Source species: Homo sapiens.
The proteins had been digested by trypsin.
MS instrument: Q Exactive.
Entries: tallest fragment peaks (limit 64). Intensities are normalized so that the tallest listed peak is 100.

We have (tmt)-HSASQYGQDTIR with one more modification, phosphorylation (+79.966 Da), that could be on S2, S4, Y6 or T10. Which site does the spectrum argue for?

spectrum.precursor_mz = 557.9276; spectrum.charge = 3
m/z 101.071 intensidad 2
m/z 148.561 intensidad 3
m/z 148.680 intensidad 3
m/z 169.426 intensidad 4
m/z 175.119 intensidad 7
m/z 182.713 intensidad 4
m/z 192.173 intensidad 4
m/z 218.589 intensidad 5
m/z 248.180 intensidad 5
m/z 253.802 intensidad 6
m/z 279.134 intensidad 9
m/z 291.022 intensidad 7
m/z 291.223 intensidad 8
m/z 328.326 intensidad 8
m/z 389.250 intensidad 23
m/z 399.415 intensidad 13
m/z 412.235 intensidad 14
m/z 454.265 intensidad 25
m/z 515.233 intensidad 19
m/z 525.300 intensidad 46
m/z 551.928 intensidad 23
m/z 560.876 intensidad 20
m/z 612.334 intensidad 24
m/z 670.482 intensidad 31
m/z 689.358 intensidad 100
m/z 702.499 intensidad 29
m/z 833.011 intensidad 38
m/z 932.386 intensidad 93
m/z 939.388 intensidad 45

The site turns out to be Y6: (tmt)-HSASQY(ph)GQDTIR. Putting the modification on Y6 matches b4 at 612.334 and y7 at 932.386; putting it on S4 does not. Compatible with b2 at 454.265, b3 at 525.300 and y7 at 932.386: Y6. Not compatible: S2. On the basis of y3 at 389.250 and y6 at 689.358, the site that fits is Y6, not T10.

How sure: confident
Marked peaks:
m/z 689.358: y6
m/z 932.386: y7
m/z 525.300: b3
m/z 454.265: b2
m/z 612.334: b4
m/z 389.250: y3
m/z 551.928: parent-H2O^3
m/z 175.119: y1
m/z 101.071: Imm-Q